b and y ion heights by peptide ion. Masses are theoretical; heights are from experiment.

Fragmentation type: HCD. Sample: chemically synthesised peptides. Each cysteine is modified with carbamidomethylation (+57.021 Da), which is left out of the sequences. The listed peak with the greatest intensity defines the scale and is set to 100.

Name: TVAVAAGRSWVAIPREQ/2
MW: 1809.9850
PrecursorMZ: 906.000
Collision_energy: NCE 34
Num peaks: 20
147.076 28 y1
201.123 61 b2
272.160 100 b3
371.229 24 b4
529.273 77 y4
621.341 10 y10^2
642.357 27 y5
685.370 12 y12^2
713.394 30 y6
726.426 14 b8
768.444 46 b15^2
805.942 13 y15^2
812.462 26 y7
832.965 44 b16^2
998.542 20 y8
999.537 25 b10
1085.574 61 y9
1098.605 36 b11
1169.643 47 b12
1282.727 100 b13

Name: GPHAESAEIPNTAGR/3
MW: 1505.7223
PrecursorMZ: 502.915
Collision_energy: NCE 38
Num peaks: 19
155.081 4 b2
175.119 15 y1
232.140 3 y2
292.140 5 b3
303.178 7 y3
308.164 39 y6^2
325.648 2 b7^2
363.178 7 b4
390.170 3 b8^2
404.225 18 y4
446.712 1 b9^2
492.220 10 b5
518.268 33 y5
579.252 7 b6
615.321 100 y6
650.289 14 b7
728.405 3 y7
779.332 47 b8
892.416 9 b9

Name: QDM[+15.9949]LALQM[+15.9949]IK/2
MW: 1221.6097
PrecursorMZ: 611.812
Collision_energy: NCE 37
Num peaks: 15
147.113 61 y1
244.093 37 b2
260.197 36 y2
391.128 38 b3
407.232 68 y3
504.212 5 b4
535.291 36 y4
575.249 5 b5
648.375 84 y5
688.333 2 b6
719.412 100 y6
816.392 2 b7
832.496 29 y7
979.531 2 y8
1094.558 3 y9

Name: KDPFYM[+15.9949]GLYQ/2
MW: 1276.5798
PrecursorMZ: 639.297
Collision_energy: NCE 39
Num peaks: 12
147.076 100 y1
244.129 16 b2
310.140 26 y2
326.160 1 b5^2
341.182 1 b3
399.678 5 b6^2
428.189 1 b7^2
488.250 6 b4
651.314 9 b5
798.349 2 b6
855.371 8 b7
968.455 3 b8

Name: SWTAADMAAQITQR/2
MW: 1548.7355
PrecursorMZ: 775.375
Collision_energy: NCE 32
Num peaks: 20
175.119 22 y1
274.119 88 b2
303.178 15 y2
375.166 26 b3
404.225 47 y3
446.203 8 b4
517.241 5 b5
517.309 27 y4
632.267 7 b6
645.368 38 y5
716.405 80 y6
763.308 2 b7
787.442 83 y7
834.345 2 b8
905.382 1 b9
918.483 73 y8
1033.510 100 y9
1104.547 84 y10
1175.584 61 y11
1276.631 68 y12

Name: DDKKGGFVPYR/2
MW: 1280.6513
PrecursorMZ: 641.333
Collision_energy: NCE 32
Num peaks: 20
175.119 8 y1
231.061 2 b2
338.182 1 y2
359.156 4 b3
435.235 23 y3
462.259 20 y8^2
487.251 7 b4
526.306 40 y9^2
534.303 7 y4
544.273 4 b5
583.819 13 y10^2
601.294 1 b6
681.372 4 y5
738.393 13 y6
748.362 2 b7
795.415 100 y7
847.431 5 b8
923.510 35 y8
1051.605 1 y9
1107.547 1 b10

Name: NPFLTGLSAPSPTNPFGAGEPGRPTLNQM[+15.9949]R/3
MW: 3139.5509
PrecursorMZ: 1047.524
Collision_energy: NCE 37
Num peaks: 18
175.119 27 y1
212.103 45 b2
359.171 81 b3
472.255 16 b4
516.274 9 y8^2
593.311 4 y10^2
630.325 4 b6
686.344 4 y12^2
743.409 6 b7
872.433 7 y16^2
875.440 7 y7
1028.505 8 y19^2
1088.563 100 y9
1120.547 15 y21^2
1156.066 9 y22^2
1185.616 4 y10
1199.582 8 y23^2
1284.635 6 y25^2

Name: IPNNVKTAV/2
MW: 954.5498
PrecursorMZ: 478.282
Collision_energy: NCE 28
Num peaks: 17
118.086 11 y1
189.123 5 y2
211.144 3 b2
290.171 2 y3
384.224 1 b7^2
418.266 5 y4
419.743 5 b8^2
421.740 100 y8^2
439.230 1 b4
517.334 2 y5
538.298 2 b5
631.377 6 y6
666.393 3 b6
745.420 14 y7
767.441 2 b7
838.478 5 b8
842.473 16 y8